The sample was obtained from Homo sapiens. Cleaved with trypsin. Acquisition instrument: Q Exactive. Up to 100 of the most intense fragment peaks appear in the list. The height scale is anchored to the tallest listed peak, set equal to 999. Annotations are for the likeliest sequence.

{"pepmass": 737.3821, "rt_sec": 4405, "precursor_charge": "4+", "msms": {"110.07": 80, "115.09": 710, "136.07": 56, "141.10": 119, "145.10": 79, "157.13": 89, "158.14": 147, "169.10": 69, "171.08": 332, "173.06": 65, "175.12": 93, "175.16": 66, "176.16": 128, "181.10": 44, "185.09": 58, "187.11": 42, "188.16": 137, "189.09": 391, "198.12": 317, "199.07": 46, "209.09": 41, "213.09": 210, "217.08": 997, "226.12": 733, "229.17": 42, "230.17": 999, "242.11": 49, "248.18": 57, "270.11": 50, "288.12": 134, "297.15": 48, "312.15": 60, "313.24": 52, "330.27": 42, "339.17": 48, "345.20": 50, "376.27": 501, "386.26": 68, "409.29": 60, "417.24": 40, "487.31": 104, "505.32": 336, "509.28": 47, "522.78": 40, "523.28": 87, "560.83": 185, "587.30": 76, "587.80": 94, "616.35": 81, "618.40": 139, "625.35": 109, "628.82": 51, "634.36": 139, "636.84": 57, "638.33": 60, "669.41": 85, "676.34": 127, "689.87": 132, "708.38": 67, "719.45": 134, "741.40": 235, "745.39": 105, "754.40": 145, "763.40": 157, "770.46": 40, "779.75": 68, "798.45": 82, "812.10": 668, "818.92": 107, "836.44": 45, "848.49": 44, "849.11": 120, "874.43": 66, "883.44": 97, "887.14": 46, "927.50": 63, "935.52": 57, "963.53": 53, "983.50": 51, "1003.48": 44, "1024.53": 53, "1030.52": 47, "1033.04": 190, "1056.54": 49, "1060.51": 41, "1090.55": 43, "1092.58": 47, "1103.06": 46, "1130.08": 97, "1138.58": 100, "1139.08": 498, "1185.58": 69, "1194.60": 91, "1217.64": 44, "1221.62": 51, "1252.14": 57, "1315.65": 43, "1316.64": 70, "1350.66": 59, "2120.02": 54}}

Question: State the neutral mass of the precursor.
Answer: First m/z − 1.00728, then × 4: 2945.499 Da.

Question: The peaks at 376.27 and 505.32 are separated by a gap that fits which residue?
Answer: The gap amounts to 129.05; the matching residue is glutamate (E) at residue mass 129.04.

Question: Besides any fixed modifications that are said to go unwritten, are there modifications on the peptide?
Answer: Yes, it carries a TMT 6/10/11-plex tag on K9, a TMT 6/10/11-plex tag on K15 and a TMT 6/10/11-plex tag on K19.

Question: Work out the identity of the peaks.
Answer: 376.27 -> y(1) +K(+229.16) | 505.32 -> y(2) +E | 634.36 -> y(3) +E | 763.40 -> y(4) +E | 560.83 -> y(5)^2+ +K(+229.16) | 625.35 -> y(6)^2+ +E | 689.87 -> y(7)^2+ +E | 754.40 -> y(8)^2+ +E | 818.92 -> y(9)^2+ +E | 883.44 -> y(10)^2+ +E | 708.38 -> y(11)^3+ +K(+229.16) | 741.40 -> y(12)^3+ +V | 779.75 -> y(13)^3+ +D | 1217.64 -> y(14)^2+ +P | 812.10 -> y(14)^3+ | 887.14 -> y(16)^3+ +PQ | 217.08 -> b(2) +TD | 288.12 -> b(3) +A | 487.31 -> y(2)-H2O | 616.35 -> y(3)-H2O | 745.39 -> y(4)-H2O | 874.43 -> y(10)-H2O^2+ | 199.07 -> b(2)-H2O | 270.11 -> b(3)-H2O | 189.09 -> a(2) | 297.15 -> internal APQ | 312.15 -> internal PDV | 669.41 -> internal PDVK(+229.16) | 798.45 -> internal PDVK(+229.16)E | 927.50 -> internal PDVK(+229.16)EE | 230.17 -> intact tag

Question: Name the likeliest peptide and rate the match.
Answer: TDAPQPDVK(+229.16)EEEEEK(+229.16)EEEK(+229.16)
Posterior probability: 99%